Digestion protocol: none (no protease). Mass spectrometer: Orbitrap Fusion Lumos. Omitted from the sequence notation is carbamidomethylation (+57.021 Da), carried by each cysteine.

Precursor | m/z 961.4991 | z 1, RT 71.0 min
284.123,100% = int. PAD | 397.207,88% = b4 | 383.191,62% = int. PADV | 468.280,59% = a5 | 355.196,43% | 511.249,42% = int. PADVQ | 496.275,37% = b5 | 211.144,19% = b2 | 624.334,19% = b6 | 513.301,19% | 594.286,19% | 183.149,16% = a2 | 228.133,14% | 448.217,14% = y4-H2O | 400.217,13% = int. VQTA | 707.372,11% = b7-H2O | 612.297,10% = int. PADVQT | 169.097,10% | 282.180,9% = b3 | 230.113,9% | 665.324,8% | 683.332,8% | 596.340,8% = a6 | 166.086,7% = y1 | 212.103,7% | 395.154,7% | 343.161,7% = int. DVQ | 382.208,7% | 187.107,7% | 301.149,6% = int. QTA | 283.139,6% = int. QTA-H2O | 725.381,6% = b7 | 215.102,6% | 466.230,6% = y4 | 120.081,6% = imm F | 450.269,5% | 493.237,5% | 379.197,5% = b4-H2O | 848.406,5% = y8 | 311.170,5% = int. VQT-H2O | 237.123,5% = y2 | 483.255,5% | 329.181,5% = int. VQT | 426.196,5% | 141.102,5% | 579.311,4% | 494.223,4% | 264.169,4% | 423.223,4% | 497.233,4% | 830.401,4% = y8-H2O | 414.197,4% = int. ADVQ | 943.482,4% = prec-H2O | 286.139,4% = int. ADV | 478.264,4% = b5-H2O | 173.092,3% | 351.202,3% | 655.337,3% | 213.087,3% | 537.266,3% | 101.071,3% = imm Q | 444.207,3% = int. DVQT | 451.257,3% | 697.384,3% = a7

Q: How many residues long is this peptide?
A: 9 residues long.

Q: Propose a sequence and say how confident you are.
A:
1) LPADVQTAF, 0.99

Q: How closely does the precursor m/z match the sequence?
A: The theoretical value, m/z 961.4989, yields a relative error of +0.2 ppm.

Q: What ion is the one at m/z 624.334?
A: The peak at m/z 624.334 is b6: the first 6 residues (LPADVQ), charge 1+.